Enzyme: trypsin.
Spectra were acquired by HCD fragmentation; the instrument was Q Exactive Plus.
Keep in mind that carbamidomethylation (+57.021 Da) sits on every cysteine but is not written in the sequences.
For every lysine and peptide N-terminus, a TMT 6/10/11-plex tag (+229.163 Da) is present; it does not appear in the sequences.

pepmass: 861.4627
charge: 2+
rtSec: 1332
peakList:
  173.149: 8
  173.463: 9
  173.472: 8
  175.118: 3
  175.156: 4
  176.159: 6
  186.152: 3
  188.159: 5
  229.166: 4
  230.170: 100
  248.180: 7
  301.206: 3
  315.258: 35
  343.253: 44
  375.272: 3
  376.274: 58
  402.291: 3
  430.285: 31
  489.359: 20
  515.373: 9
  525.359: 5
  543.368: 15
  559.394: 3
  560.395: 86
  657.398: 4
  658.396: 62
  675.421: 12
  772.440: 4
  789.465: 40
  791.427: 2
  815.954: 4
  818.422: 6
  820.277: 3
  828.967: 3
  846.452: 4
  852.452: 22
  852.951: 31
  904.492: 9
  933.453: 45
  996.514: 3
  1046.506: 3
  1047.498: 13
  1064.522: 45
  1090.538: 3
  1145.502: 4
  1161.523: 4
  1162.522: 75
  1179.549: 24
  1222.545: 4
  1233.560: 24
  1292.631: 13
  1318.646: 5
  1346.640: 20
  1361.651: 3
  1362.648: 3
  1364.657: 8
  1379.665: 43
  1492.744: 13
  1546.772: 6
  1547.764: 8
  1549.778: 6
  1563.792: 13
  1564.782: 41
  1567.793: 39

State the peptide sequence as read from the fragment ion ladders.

The precursor's neutral mass is 1720.911 Da, given m/z 861.4627 and charge 2+.

y series (read from the C-terminus; start 19.018, water plus a proton):
y1 376.274: +357.256 = K(+229.16)
y2 489.359: +113.085 = L/I
y3 560.395: +71.036 = A
y4 675.421: +115.026 = D
y5 789.465: +114.044 = N
y6 904.492: +115.027 = D
y7 1064.522: +160.030 = C(+57.02)
y8 1179.549: +115.027 = D
y9 1292.631: +113.082 = L/I
y10 1379.665: +87.034 = S
Gap between the last y ion and the whole peptide (MH+): 342.25 = L/I with the terminal +229.16

b series, reading in from the N-terminus, initial value a proton (1.007):
b1 343.253: +342.246 = L/I with the terminal +229.16
b2 430.285: +87.032 = S
b3 543.368: +113.083 = L/I
b4 658.396: +115.028 = D
b5 818.422: +160.026 = C(+57.02)
b6 933.453: +115.031 = D
b7 1047.498: +114.045 = N
b8 1162.522: +115.024 = D
b9 1233.560: +71.038 = A
b10 1346.640: +113.080 = L/I
Spacing between the final b ion and MH+ minus water: 357.27 = K(+229.16)

This spectrum was matched to ISLDCDNDALK, which has a computed mass of 1720.907 Da. The ladders do not distinguish L from I.

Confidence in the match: 99%
Assigned peaks:
  230.170 tag ion
  315.258 a1
  343.253 b1
  376.274 y1
  402.291 a2
  430.285 b2
  489.359 y2
  515.373 a3
  525.359 b3-H2O
  543.368 b3
  560.395 y3
  658.396 b4
  675.421 y4
  772.440 y5-NH3
  789.465 y5
  818.422 b5
  852.452 prec-H2O++
  852.951 prec-NH3++
  904.492 y6
  933.453 b6
  1046.506 y7-H2O
  1047.498 b7
  1064.522 y7
  1145.502 b8-NH3
  1162.522 b8
  1179.549 y8
  1233.560 b9
  1292.631 y9
  1318.646 a10
  1346.640 b10
  1361.651 y10-H2O
  1362.648 y10-NH3
  1379.665 y10